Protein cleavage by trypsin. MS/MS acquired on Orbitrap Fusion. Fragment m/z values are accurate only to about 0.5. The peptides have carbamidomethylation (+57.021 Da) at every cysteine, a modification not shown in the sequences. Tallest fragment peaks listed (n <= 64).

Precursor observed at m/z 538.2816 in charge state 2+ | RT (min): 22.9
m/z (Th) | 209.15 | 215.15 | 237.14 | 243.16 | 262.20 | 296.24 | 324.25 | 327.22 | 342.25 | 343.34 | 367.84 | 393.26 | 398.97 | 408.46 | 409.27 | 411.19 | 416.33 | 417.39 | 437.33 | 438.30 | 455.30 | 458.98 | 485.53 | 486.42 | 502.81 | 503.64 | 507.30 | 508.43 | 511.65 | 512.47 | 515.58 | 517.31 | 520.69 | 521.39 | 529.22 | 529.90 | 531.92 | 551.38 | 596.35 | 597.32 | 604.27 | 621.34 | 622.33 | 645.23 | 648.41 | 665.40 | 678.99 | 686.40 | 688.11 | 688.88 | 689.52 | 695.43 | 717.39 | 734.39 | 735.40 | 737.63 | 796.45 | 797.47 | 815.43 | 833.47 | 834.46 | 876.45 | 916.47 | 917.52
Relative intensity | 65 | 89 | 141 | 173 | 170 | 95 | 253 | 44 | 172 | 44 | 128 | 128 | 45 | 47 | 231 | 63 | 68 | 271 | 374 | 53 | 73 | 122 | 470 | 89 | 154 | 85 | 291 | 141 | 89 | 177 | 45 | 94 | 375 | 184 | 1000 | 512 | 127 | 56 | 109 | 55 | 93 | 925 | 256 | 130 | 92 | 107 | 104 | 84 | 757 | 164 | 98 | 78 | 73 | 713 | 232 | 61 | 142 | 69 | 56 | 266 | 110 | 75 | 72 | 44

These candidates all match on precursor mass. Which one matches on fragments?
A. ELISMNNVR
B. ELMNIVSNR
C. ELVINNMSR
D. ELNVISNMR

C. The counts of b and y ions that match are 4 for A, 3 for B, 11 for C and 4 for D.

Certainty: confident
Interpreted peaks:
262.20  y2
393.26  y3
507.30  y4
621.34  y5
734.39  y6
367.84  y6^2
833.47  y7
417.39  y7^2
243.16  b2
342.25  b3
455.30  b4
604.27  y5-NH3
717.39  y6-NH3
815.43  y7-H2O
324.25  b3-H2O
437.33  b4-H2O
551.38  b5-H2O
665.40  b6-H2O
796.45  b7-H2O
215.15  a2
529.22  parent-H2O^2
438.30  b4-H2O+i
622.33  y5+i
735.40  y6+i
834.46  y7+i